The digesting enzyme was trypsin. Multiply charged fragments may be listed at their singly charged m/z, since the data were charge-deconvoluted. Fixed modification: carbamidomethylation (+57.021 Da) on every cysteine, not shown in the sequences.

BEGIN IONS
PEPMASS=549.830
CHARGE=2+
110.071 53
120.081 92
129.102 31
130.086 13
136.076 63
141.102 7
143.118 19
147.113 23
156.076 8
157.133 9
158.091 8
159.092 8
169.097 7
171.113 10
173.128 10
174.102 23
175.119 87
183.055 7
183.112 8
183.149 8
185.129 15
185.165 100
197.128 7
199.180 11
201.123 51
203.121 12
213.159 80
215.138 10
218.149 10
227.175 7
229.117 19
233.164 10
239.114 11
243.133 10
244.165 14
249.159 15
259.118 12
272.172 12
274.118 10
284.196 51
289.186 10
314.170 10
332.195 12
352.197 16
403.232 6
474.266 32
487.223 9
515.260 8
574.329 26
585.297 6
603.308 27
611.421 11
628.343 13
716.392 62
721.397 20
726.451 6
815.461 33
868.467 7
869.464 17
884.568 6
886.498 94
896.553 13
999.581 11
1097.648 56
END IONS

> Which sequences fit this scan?
#1 VLAVLEALDR, very high, 99%

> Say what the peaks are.
internal AV-CO 143.118, internal LA-CO 157.133, y1-NH3 158.091, internal AV 171.113, y1 175.119, internal LA 185.129, a2 185.165, internal LD-CO 201.123, b2 213.159, internal LE-CO 215.138, internal LD 229.117, internal LE 243.133, b3 284.196, internal LEA 314.170, y3 403.232, y4 474.266, y5-H2O 585.297, y5 603.308, y6 716.392, y7 815.461, y8-NH3 869.464, y8 886.498, y9 999.581

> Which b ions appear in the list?
b2 and b3.

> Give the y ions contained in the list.
y1, y3, y4, y5, y6, y7, y8 and y9.

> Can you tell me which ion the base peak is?
Assignment for m/z 185.165: a2, i.e. the first 2 residues (VL), charge 1+, minus CO.